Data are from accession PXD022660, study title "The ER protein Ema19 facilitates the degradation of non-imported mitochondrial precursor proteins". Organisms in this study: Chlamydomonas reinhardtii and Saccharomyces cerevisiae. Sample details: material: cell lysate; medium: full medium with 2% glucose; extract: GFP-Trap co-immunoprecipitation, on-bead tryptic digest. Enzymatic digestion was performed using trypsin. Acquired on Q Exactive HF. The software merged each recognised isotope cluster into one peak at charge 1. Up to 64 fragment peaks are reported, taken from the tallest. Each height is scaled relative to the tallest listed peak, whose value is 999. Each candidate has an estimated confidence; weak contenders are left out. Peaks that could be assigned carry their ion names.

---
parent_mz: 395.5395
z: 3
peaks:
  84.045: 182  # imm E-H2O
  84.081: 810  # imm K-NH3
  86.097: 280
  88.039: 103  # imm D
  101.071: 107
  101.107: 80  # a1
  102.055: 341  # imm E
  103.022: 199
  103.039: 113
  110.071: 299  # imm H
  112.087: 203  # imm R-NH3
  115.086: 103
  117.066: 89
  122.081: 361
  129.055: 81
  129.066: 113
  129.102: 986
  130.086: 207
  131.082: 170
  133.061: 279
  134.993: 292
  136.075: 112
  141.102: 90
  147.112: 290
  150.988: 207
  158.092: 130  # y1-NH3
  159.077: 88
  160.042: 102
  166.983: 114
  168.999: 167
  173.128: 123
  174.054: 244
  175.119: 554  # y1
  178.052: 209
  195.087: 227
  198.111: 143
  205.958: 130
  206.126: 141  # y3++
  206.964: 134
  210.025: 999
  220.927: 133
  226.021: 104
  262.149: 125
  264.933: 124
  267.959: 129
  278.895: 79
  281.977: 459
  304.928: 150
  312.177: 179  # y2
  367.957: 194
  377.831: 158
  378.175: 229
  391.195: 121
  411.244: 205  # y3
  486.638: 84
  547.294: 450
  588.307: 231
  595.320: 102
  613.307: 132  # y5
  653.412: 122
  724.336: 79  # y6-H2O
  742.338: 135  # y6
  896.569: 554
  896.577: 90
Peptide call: KNTVESDVHR 0.90
PTMs: none
Chemical formula: C48H81N17O18
Theoretical neutral mass: 1183.5945 Da
Cleavages seen: 5 of 9
Taxon: Saccharomyces cerevisiae
Neutral mass: 1183.597 Da